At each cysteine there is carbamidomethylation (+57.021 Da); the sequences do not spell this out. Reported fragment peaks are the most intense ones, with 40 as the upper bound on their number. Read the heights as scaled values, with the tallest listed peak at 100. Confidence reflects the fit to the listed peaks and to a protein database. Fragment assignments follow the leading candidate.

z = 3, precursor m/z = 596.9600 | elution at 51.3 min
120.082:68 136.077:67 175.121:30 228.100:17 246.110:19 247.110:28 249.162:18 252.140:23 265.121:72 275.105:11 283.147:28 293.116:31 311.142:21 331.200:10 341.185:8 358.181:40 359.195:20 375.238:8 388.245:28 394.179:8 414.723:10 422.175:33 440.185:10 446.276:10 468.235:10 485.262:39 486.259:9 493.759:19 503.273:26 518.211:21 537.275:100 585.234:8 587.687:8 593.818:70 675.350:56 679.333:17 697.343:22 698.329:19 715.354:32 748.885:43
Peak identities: 175.121: y1 +R, 388.245: y3 +GR, 503.273: y4 +N(deam), 252.140: y4(2+), 715.354: y6 +PD, 358.181: y6(2+), 414.723: y7(2+) +I, 493.759: y9(2+) +SA, 537.275: y10(2+) +S, 593.818: y11(2+) +I, 675.350: y12(2+) +Y, 748.885: y13(2+) +F, 293.116: b2 +EY, 440.185: b3 +F, 485.262: y4-18, 697.343: y6-18, 275.105: b2-18, 422.175: b3-18, 585.234: b4-18, 698.329: b5-18, 265.121: a2, 228.100: int SSA-18, 246.110: int SSA, 283.147: int YF-28, 311.142: int YF, 359.195: int ISSA, 120.082: immonium F, 136.077: immonium Y
Ranking:
1. EYFYISSAIPDN(deam)GRR, probability 0.99
Calculated monoisotopic mass: 1787.8479 Da | Explained intensity: 86% | Species: Homo sapiens | Observed mass: 1787.858 Da | Order not shown by the fragments: E1-Y2, S7-A8, P10-D11, G13-R14

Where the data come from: Sampled organism(s): Homo sapiens. Protease: trypsin. Note that fragmentation was by HCD.